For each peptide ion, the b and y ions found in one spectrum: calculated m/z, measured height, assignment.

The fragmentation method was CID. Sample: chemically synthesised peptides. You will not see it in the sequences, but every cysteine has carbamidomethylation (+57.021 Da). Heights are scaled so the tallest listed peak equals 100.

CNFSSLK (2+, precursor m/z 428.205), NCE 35
709.30 ... 5.7 b6; 695.37 ... 13.4 y6; 596.21 ... 2.0 b5; 581.33 ... 100.0 y5
509.18 ... 3.8 b4; 434.26 ... 28.5 y4; 422.15 ... 12.2 b3; 348.19 ... 5.7 y6^2
347.23 ... 24.5 y3; 291.17 ... 1.0 y5^2; 275.08 ... 32.6 b2; 260.20 ... 11.2 y2
147.11 ... 15.8 y1

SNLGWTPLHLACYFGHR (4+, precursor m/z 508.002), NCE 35
1190.63 ... 0.1 b11; 1160.54 ... 0.1 y9; 1023.48 ... 0.1 y8; 910.40 ... 0.1 y7
869.45 ... 0.2 b8; 857.92 ... 1.7 y14^2; 839.36 ... 0.3 y6; 829.41 ... 1.7 y13^2
757.37 ... 1.3 b13^2; 756.37 ... 0.2 b7; 736.37 ... 5.6 y12^2; 685.84 ... 15.1 y11^2
679.33 ... 0.5 y5; 675.83 ... 0.9 b12^2; 659.31 ... 0.9 b6; 647.99 ... 1.7 y16^3
637.32 ... 0.7 y10^2; 618.96 ... 0.5 b16^3; 609.98 ... 100.0 y15^3; 580.77 ... 1.1 y9^2
560.30 ... 0.7 b10^2; 558.27 ... 1.9 b5; 553.27 ... 45.6 y13^3; 516.27 ... 1.1 y4
512.25 ... 0.3 y8^2; 491.25 ... 51.5 y12^3; 457.56 ... 17.8 y11^3; 455.70 ... 0.9 y7^2
425.21 ... 0.9 y10^3; 420.18 ... 0.6 y6^2; 387.52 ... 1.5 y9^3; 372.19 ... 2.2 b4
369.20 ... 3.0 y3; 341.83 ... 0.2 y8^3; 340.17 ... 0.4 y5^2; 315.17 ... 11.2 b3
312.18 ... 0.4 y2; 304.14 ... 0.1 y7^3; 280.46 ... 0.2 y6^3; 227.12 ... 0.3 y5^3
202.08 ... 19.1 b2; 185.10 ... 1.9 y3^2; 175.12 ... 0.4 y1

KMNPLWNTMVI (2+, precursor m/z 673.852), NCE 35
1218.60 ... 0.2 y10; 1215.60 ... 5.3 b10; 1116.53 ... 16.6 b9; 1087.56 ... 10.5 y9
985.49 ... 2.2 b8; 973.52 ... 5.5 y8; 884.44 ... 3.5 b7; 876.46 ... 1.1 y7
770.40 ... 10.5 b6; 763.38 ... 5.6 y6; 608.30 ... 100.0 b10^2; 584.32 ... 9.4 b5
577.30 ... 9.2 y5; 558.77 ... 9.2 b9^2; 493.25 ... 2.1 b8^2; 471.24 ... 2.1 b4
463.26 ... 3.3 y4; 374.19 ... 6.7 b3; 362.21 ... 1.2 y3; 260.14 ... 1.6 b2
231.17 ... 6.3 y2

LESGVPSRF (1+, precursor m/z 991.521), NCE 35
878.44 ... 0.9 y8; 826.44 ... 13.1 b8; 749.39 ... 100.0 y7; 670.34 ... 0.2 b7
662.36 ... 3.0 y6; 605.34 ... 1.6 y5; 583.31 ... 0.2 b6; 506.27 ... 5.1 y4
486.26 ... 1.7 b5; 409.22 ... 0.6 y3; 387.19 ... 0.6 b4; 322.19 ... 0.5 y2

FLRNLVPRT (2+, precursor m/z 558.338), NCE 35
996.61 ... 2.7 b8; 968.60 ... 0.2 y8; 855.52 ... 0.8 y7; 840.51 ... 2.9 b7
743.46 ... 100.0 b6; 699.41 ... 41.4 y6; 644.39 ... 10.5 b5; 585.37 ... 15.4 y5
531.30 ... 12.1 b4; 498.81 ... 75.0 b8^2; 484.80 ... 27.0 y8^2; 472.29 ... 20.8 y4
428.26 ... 8.4 y7^2; 420.76 ... 1.3 b7^2; 417.26 ... 15.4 b3; 373.22 ... 37.1 y3
372.23 ... 2.0 b6^2; 350.21 ... 1.2 y6^2; 322.70 ... 0.5 b5^2; 293.19 ... 0.7 y5^2
276.17 ... 1.8 y2; 266.16 ... 0.1 b4^2; 261.16 ... 5.3 b2

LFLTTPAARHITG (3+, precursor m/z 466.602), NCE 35
1108.63 ... 0.1 b10; 1024.55 ... 0.1 y10; 923.51 ... 0.2 y9; 822.46 ... 1.6 y8
744.43 ... 0.1 b7; 725.41 ... 0.5 y7; 673.39 ... 0.1 b6; 654.37 ... 0.5 y6
642.86 ... 21.0 y12^2; 611.36 ... 1.8 b11^2; 583.33 ... 0.3 y5; 576.34 ... 0.4 b5
569.32 ... 100.0 y11^2; 554.82 ... 1.3 b10^2; 512.78 ... 21.3 y10^2; 486.29 ... 0.1 b9^2
475.29 ... 0.7 b4; 462.26 ... 0.1 y9^2; 427.23 ... 0.7 y4; 411.73 ... 6.1 y8^2
374.24 ... 5.9 b3; 363.21 ... 0.4 y7^2; 327.69 ... 0.2 y6^2; 292.17 ... 0.1 y5^2
290.17 ... 0.2 y3; 261.16 ... 23.7 b2; 214.12 ... 0.1 y4^2; 177.09 ... 0.5 y2

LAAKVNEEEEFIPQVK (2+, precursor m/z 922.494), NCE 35
1697.87 ... 2.4 b15; 1659.86 ... 0.9 y14; 1598.81 ... 2.6 b14; 1588.82 ... 0.7 y13
1470.75 ... 1.8 b13; 1460.73 ... 26.7 y12; 1373.69 ... 100.0 b12; 1361.66 ... 39.8 y11
1260.61 ... 14.7 b11; 1247.62 ... 8.9 y10; 1118.57 ... 20.0 y9; 1113.54 ... 7.1 b10
989.53 ... 9.8 y8; 984.50 ... 6.0 b9; 865.95 ... 5.3 y15^2; 860.49 ... 10.7 y7
855.46 ... 5.6 b8; 849.44 ... 4.5 b15^2; 830.43 ... 24.0 y14^2; 799.91 ... 0.7 b14^2
794.91 ... 18.5 y13^2; 731.45 ... 8.6 y6; 726.41 ... 8.4 b7; 687.35 ... 1.0 b12^2
681.33 ... 0.4 y11^2; 630.81 ... 1.1 b11^2; 624.31 ... 0.4 y10^2; 597.37 ... 3.2 b6
584.38 ... 8.7 y5; 557.27 ... 0.5 b10^2; 495.27 ... 0.6 y8^2; 483.33 ... 9.3 b5
471.29 ... 83.1 y4; 428.23 ... 0.2 b8^2; 384.26 ... 3.3 b4; 374.24 ... 1.2 y3

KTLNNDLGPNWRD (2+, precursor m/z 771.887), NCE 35
1414.67 ... 20.2 y12; 1409.73 ... 0.1 b12; 1313.62 ... 21.4 y11; 1253.63 ... 2.5 b11
1200.54 ... 20.3 y10; 1086.50 ... 20.2 y9; 1067.55 ... 6.5 b10; 972.45 ... 19.3 y8
953.51 ... 1.2 b9; 857.43 ... 100.0 y7; 856.45 ... 7.0 b8; 799.43 ... 11.4 b7
744.34 ... 78.2 y6; 707.84 ... 7.0 y12^2; 705.37 ... 28.4 b12^2; 687.32 ... 43.7 y5
686.35 ... 52.9 b6; 657.32 ... 1.7 y11^2; 627.32 ... 1.1 b11^2; 600.77 ... 2.2 y10^2
590.27 ... 3.1 y4; 571.32 ... 3.0 b5; 543.75 ... 0.5 y9^2; 534.28 ... 1.4 b10^2
477.26 ... 1.9 b9^2; 476.23 ... 9.9 y3; 457.28 ... 3.6 b4; 429.22 ... 0.2 y7^2
400.22 ... 0.1 b7^2; 343.23 ... 3.1 b3; 290.15 ... 4.0 y2; 230.15 ... 1.1 b2

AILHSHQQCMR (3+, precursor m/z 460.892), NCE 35
946.40 ... 3.4 y7; 915.48 ... 0.1 b8; 859.37 ... 2.6 y6; 787.42 ... 0.2 b7
722.31 ... 3.7 y5; 659.36 ... 4.7 b6; 655.32 ... 2.7 y10^2; 603.78 ... 1.2 b10^2
598.77 ... 100.0 y9^2; 594.25 ... 5.5 y4; 542.23 ... 22.1 y8^2; 538.26 ... 1.1 b9^2
522.30 ... 0.7 b5; 473.70 ... 14.1 y7^2; 466.19 ... 2.5 y3; 435.27 ... 3.0 b4
430.19 ... 2.3 y6^2; 394.21 ... 9.3 b7^2; 361.66 ... 10.5 y5^2; 330.18 ... 1.3 b6^2
306.16 ... 1.1 y2; 298.21 ... 1.5 b3; 233.60 ... 0.1 y3^2; 218.14 ... 0.1 b4^2
185.13 ... 6.8 b2; 175.12 ... 1.3 y1

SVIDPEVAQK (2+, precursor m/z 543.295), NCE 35
998.55 ... 0.1 y9; 939.48 ... 12.3 b9; 899.48 ... 100.0 y8; 811.42 ... 8.2 b8
786.40 ... 61.4 y7; 740.38 ... 13.8 b7; 671.37 ... 66.5 y6; 641.31 ... 4.1 b6
574.32 ... 3.2 y5; 512.27 ... 14.7 b5; 450.25 ... 82.8 y8^2; 445.28 ... 5.1 y4
415.22 ... 40.4 b4; 393.70 ... 2.7 y7^2; 346.21 ... 15.0 y3; 336.19 ... 24.0 y6^2
300.19 ... 21.9 b3; 275.17 ... 5.0 y2; 187.11 ... 38.7 b2; 147.11 ... 0.1 y1